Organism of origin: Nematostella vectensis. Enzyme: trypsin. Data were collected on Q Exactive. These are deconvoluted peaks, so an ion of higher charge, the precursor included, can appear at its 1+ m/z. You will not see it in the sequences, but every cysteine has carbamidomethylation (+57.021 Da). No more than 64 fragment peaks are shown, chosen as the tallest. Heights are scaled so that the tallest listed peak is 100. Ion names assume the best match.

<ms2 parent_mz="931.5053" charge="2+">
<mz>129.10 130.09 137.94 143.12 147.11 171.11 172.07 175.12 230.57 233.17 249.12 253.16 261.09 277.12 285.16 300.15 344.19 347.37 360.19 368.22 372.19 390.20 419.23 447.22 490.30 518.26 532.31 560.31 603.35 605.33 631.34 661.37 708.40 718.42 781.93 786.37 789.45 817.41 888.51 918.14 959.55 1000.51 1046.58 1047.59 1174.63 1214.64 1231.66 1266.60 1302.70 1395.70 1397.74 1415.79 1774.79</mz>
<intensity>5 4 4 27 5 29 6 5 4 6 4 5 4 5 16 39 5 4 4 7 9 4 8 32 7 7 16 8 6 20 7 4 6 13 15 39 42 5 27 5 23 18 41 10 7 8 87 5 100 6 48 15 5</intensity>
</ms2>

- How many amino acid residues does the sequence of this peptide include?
  Peptide length = 18 residues.

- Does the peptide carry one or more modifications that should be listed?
  Nope.

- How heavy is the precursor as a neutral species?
  The value is 1860.996 Da, the product of (m/z − 1.00728) and 2.

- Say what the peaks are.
  147.11: y1 +K
490.30: y4 +NTK
605.33: y5 +D
718.42: y6 +L
789.45: y7 +A
888.51: y8 +V
959.55: y9 +A
1046.58: y10 +S
1174.63: y11 +Q
1231.66: y12 +G
1302.70: y13 +A
1415.79: y14 +L
708.40: y14^2
781.93: y15^2 +F
171.11: b2 +GI
300.15: b3 +E
447.22: b4 +F
560.31: b5 +L
631.34: b6 +A
129.10: y1-18
130.09: y1-17
1214.64: y12-17
143.12: a2
419.23: a4
532.31: a5
603.35: a6
249.12: internal EF-28
277.12: internal EF
344.19: internal NTK
372.19: internal IEF-18
390.20: internal IEF

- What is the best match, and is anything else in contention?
  GIEFLAGQSAVALDNTKK (99%)

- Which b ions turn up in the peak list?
  b2, b3, b4, b5 and b6.

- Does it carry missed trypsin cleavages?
  1 (after K17).

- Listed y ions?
  y1, y4, y5, y6, y7, y8, y9, y10, y11, y12, y13, y14 and y15.

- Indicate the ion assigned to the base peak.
  m/z 1302.70 is y13: the last 13 residues (AGQSAVALDNTKK), charge 1+.